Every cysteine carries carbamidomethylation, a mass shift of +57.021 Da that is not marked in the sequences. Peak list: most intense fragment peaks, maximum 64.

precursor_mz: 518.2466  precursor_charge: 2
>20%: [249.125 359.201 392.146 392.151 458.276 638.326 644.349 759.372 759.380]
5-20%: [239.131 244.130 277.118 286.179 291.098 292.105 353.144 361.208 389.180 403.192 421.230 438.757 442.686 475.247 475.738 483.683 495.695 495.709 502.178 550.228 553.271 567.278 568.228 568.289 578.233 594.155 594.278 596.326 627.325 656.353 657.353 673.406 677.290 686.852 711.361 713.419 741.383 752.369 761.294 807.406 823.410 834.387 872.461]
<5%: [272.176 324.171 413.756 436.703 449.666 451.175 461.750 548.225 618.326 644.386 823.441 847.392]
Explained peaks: 272.18 (y2 +PR), 359.20 (y3 +S), 644.35 (y5 +ER), 759.37 (y6 +D), 277.12 (b2 +FE), 392.15 (b3 +D), 677.29 (b5 +ER), 627.33 (y5-NH3), 249.13 (a2)
Rank 1: FEDERSPR (likely)
Measured neutral mass: 1034.479 Da

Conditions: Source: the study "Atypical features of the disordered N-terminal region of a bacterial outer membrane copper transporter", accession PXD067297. Sample species: Caulobacter vibrioides NA1000. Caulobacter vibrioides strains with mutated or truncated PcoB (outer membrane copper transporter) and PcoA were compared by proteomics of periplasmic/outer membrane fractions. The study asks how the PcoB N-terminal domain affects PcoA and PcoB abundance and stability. Experimental condition: strain: NA1000; medium: PYE. Digest: trypsin. The peptides were measured on timsTOF Pro.